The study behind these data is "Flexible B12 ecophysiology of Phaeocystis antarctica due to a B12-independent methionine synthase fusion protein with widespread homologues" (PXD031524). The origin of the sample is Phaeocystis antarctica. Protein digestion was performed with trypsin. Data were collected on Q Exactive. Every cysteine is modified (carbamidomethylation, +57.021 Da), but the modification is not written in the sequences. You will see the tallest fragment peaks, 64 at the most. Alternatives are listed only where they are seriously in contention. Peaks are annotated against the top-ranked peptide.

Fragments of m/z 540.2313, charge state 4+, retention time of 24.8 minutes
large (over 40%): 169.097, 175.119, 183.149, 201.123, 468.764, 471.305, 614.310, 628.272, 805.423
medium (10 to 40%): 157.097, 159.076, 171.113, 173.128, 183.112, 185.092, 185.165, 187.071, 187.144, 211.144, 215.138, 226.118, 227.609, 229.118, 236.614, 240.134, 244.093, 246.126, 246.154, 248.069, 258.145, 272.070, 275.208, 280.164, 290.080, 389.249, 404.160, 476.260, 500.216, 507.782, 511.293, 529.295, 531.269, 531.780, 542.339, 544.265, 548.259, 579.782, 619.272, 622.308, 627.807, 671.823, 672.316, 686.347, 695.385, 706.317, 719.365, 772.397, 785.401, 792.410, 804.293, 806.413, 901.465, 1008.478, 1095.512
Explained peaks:
272.070 b2-H2O
275.208 y2
290.080 b2
389.249 y3
500.216 b4
548.259 y9²⁺
619.272 y10-H2O²⁺
628.272 y10²⁺
706.317 y12²⁺
792.410 y6
804.293 b7
1008.478 y8
1095.512 y9
Match: ECPISCGVCSTDCKDNKK
Assignment confidence: near certain
Mods: only the fixed ones
Elemental formula: C83H140N26O33S4
Calculated monoisotopic mass: 2156.8959 Da
Matched intensity: 19%
Neutral mass: 2156.896 Da
Order not shown by the fragments: E1-C2, P3-I4, S5-C6, T11-D12, C13-D15